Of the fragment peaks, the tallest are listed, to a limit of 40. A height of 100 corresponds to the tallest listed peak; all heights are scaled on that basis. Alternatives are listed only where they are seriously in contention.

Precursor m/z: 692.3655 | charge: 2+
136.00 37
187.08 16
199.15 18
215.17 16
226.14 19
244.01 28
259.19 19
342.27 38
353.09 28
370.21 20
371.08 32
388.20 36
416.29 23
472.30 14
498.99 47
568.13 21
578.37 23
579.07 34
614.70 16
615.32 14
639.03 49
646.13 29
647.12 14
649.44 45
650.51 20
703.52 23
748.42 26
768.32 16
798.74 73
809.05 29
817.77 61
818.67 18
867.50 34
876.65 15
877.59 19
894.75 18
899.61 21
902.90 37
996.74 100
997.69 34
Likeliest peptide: GSNEPTPATLVAAR, probability 90%
Modified residues: none
Error: +0.8 ppm
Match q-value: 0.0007
Protein: DNA polymerase I (polA, A0A1S1P3R8)
Marked peaks: 416.29 y4 | 798.74 y8 | 899.61 y9 | 996.74 y10 | 498.99 y10^2 | 259.19 b3 | 388.20 b4 | 370.21 b4-H2O | 997.69 y10 iso1

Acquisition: The sample was taken from Methylorubrum extorquens PA1. The sample: strain: PA1; material: bacterial cells. Digestion protease: trypsin. Which instrument and fragmentation? Orbitrap Fusion and HCD. Fragment masses are of low resolution, good to about 0.5 m/z.